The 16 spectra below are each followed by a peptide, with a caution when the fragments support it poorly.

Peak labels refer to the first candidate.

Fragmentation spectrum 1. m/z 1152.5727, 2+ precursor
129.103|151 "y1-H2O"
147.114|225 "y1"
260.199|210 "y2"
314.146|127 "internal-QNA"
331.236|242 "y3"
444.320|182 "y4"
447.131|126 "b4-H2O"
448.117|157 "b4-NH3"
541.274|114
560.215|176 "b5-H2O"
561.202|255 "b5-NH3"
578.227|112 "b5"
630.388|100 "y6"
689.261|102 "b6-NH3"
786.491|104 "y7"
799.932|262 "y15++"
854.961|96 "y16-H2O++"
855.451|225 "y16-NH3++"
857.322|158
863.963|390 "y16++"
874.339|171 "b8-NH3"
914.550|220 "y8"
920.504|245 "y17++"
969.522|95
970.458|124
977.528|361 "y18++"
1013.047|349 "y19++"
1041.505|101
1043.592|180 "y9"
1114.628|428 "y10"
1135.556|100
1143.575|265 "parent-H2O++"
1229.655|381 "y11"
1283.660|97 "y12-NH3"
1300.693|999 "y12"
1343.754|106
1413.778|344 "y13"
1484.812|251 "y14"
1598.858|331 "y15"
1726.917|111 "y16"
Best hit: QC[+47.9847]ANLQNAIADAEQRGELALK (confidence 0.90)
Modified residues: trioxidation on C2; Backbone bonds with an ion: 18 of 20; Neutral mass: 2303.131 Da

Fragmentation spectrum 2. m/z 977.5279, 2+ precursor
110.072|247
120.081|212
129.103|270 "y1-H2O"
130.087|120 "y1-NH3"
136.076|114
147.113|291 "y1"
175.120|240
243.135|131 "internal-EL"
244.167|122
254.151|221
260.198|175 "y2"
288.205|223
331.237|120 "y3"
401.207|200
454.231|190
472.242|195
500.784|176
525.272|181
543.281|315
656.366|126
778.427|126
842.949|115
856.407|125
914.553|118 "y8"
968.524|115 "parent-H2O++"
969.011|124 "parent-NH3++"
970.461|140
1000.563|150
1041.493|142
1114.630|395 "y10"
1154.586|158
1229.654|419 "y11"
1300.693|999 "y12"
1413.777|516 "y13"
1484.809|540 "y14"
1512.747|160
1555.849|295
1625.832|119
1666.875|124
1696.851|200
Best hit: NLQNAIADAEQRGELALK (confidence 0.99)
Modified residues: none; Backbone bonds with an ion: 9 of 17; Neutral mass: 1953.041 Da; Peptide ends: one end was not made by the enzyme

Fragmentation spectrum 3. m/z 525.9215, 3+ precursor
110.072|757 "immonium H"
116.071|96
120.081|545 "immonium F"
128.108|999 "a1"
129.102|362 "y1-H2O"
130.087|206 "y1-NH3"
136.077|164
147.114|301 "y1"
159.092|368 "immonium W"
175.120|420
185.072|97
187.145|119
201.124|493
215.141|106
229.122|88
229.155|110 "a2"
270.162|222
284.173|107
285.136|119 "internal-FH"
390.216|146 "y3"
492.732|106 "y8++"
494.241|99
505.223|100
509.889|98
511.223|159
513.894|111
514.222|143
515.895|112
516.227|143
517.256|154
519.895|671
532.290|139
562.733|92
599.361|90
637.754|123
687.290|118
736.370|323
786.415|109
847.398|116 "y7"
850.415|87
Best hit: [+42.0106]-ITSTFHQDVDGWK (confidence 0.35)
Neutral mass: 1574.743 Da

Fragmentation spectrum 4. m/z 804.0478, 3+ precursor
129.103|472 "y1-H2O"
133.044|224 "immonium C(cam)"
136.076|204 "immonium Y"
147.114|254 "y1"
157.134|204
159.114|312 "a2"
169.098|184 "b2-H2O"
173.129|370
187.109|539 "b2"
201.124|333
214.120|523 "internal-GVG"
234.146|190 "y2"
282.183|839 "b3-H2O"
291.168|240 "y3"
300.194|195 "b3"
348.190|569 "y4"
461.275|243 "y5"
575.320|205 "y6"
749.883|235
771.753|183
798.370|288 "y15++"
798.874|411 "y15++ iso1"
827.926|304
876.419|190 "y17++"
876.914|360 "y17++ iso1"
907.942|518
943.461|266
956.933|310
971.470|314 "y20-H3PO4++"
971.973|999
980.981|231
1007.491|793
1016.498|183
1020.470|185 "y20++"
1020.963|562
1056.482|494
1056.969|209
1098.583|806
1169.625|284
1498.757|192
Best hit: VSLAGAC[+57.0215]GVGGYGSRS[+79.9663]LYNLGGSK (confidence 0.50); alternatively VSLAGAC[+57.0215]GVGGYGS[+79.9663]RSLYNLGGSK (confidence 0.35)
Neutral mass: 2409.122 Da

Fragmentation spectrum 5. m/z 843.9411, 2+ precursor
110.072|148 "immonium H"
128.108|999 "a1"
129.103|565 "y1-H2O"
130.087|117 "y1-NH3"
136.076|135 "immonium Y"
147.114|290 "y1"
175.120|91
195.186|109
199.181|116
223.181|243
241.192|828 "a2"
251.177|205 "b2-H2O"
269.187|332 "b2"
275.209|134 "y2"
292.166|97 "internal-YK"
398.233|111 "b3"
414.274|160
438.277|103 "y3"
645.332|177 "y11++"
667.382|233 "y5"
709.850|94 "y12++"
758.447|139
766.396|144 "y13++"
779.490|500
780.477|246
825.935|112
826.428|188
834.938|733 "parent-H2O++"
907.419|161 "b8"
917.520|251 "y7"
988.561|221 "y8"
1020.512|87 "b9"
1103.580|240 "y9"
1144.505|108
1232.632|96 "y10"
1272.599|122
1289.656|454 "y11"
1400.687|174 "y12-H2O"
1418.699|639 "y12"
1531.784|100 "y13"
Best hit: [+42.0106]-LLEGEDAHLTQYKK (confidence 0.80)
Neutral mass: 1685.868 Da

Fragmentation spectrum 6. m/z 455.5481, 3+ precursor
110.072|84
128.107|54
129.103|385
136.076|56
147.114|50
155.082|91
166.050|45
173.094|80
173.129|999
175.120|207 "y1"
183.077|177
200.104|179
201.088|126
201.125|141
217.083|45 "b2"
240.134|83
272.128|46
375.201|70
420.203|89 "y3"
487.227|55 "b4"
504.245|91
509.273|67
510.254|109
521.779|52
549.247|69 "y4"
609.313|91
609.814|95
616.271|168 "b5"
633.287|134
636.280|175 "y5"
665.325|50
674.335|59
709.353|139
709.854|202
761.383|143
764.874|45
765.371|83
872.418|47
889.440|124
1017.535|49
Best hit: N[+0.9840]TRNEISEMNR (confidence 0.75); alternatively NTRN[+0.9840]EISEMNR (confidence 0.20)
Neutral mass: 1363.622 Da

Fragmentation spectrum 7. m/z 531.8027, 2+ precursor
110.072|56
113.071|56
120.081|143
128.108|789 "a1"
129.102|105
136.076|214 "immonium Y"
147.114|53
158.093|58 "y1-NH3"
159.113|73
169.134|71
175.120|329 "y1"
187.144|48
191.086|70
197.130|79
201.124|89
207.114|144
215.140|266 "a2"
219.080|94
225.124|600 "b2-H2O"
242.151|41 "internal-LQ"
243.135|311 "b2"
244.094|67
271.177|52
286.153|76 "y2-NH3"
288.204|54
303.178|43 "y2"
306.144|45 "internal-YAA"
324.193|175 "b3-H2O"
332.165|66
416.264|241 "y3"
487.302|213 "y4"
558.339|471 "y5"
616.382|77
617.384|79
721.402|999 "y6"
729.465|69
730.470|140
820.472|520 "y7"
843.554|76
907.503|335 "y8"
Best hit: [+42.0106]-LSVYAALQR (confidence 0.90)
Modified residues: acetylation on the N-terminus; Backbone bonds with an ion: 8 of 8; Neutral mass: 1061.591 Da

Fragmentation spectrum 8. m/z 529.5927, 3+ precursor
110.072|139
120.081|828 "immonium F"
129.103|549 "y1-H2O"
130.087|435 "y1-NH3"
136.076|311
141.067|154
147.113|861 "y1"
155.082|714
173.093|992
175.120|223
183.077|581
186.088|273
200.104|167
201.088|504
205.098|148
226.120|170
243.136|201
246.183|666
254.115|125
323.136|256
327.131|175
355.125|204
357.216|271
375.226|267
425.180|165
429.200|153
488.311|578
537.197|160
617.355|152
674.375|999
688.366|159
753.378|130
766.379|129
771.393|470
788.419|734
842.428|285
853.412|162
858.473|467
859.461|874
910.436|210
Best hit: NRKDAEEW[+15.9949]FFTK (confidence 0.30)
Neutral mass: 1585.756 Da

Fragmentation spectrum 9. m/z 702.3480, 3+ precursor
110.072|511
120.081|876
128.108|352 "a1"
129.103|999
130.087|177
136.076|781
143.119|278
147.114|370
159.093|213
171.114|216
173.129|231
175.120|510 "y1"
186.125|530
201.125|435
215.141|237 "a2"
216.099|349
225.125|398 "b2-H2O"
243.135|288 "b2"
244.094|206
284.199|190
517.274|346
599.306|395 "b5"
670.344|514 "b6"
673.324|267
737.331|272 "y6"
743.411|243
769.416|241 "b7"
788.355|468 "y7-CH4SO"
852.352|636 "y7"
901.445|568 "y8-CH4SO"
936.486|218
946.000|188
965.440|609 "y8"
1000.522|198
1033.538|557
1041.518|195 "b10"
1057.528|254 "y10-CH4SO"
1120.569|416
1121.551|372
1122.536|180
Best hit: [+42.0106]-LSLQDAVSQGVIDQDM[+15.9949]ATR (confidence 0.85)
Modified residues: acetylation on the N-terminus and oxidation on M16; Backbone bonds with an ion: 9 of 18; Neutral mass: 2104.022 Da

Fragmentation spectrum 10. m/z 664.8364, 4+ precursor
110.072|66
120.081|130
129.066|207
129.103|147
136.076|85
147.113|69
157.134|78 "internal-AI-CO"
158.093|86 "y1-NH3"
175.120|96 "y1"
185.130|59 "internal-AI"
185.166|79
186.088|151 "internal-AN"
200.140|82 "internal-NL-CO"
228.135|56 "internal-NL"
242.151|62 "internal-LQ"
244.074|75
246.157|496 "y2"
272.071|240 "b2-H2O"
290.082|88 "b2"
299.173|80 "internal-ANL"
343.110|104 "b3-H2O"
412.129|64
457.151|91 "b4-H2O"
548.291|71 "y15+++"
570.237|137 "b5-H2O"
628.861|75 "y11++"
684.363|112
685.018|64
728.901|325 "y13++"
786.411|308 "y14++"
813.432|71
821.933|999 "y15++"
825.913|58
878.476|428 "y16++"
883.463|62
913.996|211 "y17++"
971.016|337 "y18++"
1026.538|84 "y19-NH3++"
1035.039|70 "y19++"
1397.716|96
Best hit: Q[+0.9840]C[+57.0215]ANLQNAIADAEQRGELALKDAR (confidence 0.60); alternatively QC[+57.0215]AN[+0.9840]LQNAIADAEQRGELALKDAR (confidence 0.25)
Neutral mass: 2655.316 Da

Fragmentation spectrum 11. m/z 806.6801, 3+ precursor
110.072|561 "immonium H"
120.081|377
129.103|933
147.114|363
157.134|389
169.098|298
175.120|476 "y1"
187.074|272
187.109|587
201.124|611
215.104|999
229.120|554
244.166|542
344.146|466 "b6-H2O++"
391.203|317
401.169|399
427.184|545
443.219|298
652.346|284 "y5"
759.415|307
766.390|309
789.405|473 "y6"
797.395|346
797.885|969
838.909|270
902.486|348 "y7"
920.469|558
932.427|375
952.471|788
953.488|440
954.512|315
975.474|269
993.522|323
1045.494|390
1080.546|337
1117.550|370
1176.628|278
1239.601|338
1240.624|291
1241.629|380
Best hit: C[+57.0215]DDKSVENC[+57.0215]M[+15.9949]C[+57.0215]VLHNLSYR at M+2 (confidence 0.55)
Neutral mass: 2417.018 Da (M+2 peak)

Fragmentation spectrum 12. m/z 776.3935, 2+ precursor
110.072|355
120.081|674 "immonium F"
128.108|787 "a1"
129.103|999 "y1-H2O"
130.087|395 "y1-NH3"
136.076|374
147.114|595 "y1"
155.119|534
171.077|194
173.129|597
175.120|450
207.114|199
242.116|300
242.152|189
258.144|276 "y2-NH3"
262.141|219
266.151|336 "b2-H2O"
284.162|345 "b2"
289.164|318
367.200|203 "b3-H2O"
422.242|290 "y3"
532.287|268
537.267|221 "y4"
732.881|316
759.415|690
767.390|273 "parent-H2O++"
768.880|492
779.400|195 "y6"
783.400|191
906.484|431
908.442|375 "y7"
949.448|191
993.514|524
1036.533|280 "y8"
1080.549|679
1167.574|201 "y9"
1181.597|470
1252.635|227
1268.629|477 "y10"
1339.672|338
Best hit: [+42.0106]-LQTMKEELDFQK (confidence 0.85)
Modified residues: acetylation on the N-terminus; Backbone bonds with an ion: 8 of 11; Neutral mass: 1550.772 Da

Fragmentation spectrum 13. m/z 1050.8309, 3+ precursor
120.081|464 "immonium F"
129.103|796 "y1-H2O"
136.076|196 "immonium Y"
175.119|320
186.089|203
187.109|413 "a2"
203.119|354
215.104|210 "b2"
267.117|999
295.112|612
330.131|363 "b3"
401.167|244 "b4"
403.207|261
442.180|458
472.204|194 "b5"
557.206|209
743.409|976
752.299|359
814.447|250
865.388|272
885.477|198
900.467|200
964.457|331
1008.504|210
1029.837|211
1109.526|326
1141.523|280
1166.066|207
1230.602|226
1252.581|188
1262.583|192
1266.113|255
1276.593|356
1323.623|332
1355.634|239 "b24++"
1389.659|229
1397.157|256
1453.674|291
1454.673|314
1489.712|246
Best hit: DVDAAYMNKVELEAKVDALM[+31.9898]DEINFM[+15.9949]K (confidence 0.20); alternatively DVDAAYM[+15.9949]NKVELEAKVDALM[+31.9898]DEINFMK (confidence 0.10); alternatively DVDAAYM[+31.9898]NKVELEAKVDALMDEINFM[+15.9949]K (confidence 0.10)
Neutral mass: 3149.471 Da

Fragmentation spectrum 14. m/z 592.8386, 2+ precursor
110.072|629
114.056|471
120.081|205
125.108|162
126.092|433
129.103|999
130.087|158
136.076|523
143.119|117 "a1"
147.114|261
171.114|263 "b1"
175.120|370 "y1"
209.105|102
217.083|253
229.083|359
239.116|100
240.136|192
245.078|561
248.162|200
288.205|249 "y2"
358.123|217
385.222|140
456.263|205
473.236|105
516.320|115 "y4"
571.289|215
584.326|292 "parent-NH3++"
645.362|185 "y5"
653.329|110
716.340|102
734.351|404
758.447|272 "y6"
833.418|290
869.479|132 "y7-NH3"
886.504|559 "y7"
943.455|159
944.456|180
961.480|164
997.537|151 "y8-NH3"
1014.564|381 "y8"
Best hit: [+42.0106]-KQQLEVELR (confidence 0.90)
Modified residues: acetylation on the N-terminus; Backbone bonds with an ion: 7 of 8; Neutral mass: 1183.663 Da

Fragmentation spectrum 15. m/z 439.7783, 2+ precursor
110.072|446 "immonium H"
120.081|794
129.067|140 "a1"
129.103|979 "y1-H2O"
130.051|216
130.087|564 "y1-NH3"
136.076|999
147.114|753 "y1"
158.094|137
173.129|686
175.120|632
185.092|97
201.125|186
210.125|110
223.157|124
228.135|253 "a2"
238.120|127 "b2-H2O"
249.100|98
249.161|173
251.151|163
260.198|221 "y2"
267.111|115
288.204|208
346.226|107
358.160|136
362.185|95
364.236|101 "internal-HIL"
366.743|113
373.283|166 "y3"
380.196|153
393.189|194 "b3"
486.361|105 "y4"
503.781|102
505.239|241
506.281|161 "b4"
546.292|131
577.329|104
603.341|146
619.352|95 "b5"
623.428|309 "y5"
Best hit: [+42.0106]-NVHILLK (confidence 0.75)
Neutral mass: 877.542 Da

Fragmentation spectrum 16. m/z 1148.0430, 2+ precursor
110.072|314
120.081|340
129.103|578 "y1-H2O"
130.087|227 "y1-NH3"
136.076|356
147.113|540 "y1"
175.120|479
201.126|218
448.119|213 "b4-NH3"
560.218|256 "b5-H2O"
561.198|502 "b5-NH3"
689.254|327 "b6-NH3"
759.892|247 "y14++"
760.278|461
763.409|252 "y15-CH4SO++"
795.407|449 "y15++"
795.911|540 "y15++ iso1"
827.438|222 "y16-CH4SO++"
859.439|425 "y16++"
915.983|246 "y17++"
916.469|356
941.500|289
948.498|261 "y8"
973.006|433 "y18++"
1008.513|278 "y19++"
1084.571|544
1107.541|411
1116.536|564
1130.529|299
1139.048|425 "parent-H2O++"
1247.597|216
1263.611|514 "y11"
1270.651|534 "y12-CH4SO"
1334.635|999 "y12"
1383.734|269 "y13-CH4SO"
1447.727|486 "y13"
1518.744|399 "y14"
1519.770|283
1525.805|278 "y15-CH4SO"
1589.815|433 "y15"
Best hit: QC[+47.9847]ANLQAAIADAEQRGEM[+15.9949]ALK (confidence 0.85)
Modified residues: trioxidation on C2 and oxidation on M18; Backbone bonds with an ion: 11 of 20; Neutral mass: 2294.071 Da

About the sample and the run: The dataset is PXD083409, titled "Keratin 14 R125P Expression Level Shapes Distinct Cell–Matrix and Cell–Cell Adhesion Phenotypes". Organism: Homo sapiens. Recorded for this sample: material: integrin adhesion complexes from keratinocytes; time: 72 h culture; extract: DTBP-crosslinked integrin adhesion complex isolation, in-gel trypsin digestion. Protease for the digest: trypsin. MS used: Q Exactive HF.